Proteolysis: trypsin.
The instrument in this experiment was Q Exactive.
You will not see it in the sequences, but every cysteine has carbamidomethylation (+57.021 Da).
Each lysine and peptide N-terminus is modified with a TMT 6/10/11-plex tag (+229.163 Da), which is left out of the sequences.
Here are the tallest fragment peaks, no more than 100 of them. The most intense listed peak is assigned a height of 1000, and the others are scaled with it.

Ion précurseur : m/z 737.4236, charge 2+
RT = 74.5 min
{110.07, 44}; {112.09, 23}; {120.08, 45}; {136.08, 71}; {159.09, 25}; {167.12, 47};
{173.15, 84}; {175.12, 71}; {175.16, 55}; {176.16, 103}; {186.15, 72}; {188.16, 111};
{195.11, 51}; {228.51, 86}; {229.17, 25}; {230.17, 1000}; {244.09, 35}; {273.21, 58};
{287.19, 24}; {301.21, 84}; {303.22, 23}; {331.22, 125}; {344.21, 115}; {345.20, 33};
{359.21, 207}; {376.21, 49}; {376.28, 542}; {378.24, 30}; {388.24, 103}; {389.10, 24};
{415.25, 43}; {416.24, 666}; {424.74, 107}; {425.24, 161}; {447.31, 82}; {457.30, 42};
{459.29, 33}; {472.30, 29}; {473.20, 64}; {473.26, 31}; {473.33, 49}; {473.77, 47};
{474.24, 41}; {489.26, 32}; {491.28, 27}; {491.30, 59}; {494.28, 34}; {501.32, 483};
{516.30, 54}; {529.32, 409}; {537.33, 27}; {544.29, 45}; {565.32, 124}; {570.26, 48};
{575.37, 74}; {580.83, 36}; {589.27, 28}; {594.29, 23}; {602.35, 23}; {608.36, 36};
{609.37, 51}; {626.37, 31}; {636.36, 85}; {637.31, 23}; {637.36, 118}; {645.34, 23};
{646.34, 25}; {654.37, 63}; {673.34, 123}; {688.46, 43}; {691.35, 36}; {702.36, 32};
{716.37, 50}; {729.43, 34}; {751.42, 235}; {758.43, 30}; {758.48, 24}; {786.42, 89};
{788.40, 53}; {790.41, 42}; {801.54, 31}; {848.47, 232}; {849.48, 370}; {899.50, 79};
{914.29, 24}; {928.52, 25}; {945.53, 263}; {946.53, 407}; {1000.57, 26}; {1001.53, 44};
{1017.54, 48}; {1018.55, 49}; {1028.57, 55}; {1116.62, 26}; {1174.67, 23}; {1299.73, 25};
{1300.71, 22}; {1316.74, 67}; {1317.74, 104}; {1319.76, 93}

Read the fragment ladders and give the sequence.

The 2+ precursor ion, m/z 737.4236, has neutral mass 1472.833 Da.

y series (read from the C-terminus; start 19.018, water plus a proton):
y1 376.28: +357.26 = K(+229.16)
y2 491.30: +115.02 = D
y3 654.37: +163.07 = Y
y4 751.42: +97.05 = P
y5 848.47: +97.05 = P
y6 945.53: +97.06 = P
Mass difference, last y ion to MH+: 528.31 = tentatively L/I + W, after taking off the terminal +229.16, order unknown

From a start of one proton (1.007), the b ions read from the N-terminal end:
b1 359.21: +358.20 = E with the terminal +229.16
b2 416.24: +57.03 = G
b3 529.32: +113.08 = L/I
b4 626.37: +97.05 = P

The matching sequence is EGIPPPYDK, which has a calculated mass of 1472.828 Da. The ladders do not distinguish L from I.

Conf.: 0.99
What each peak is: 230.17 tag ion, 416.24 b2+, 376.28 y1+, 501.32 a3+, 529.32 b3+, 945.53 y6+, 751.42 y4+, 848.47 y5+, 359.21 b1+, 331.22 a1+, 424.74 y5++, 388.24 a2+, 636.36 y3-H2O+, 136.08 imm(Y), 473.20 internal PPYD, 654.37 y3+, 491.30 y2+, 376.21 y4++, 570.26 internal PPPYD, 608.36 b4-H2O+, 473.26 y6++, 626.37 b4+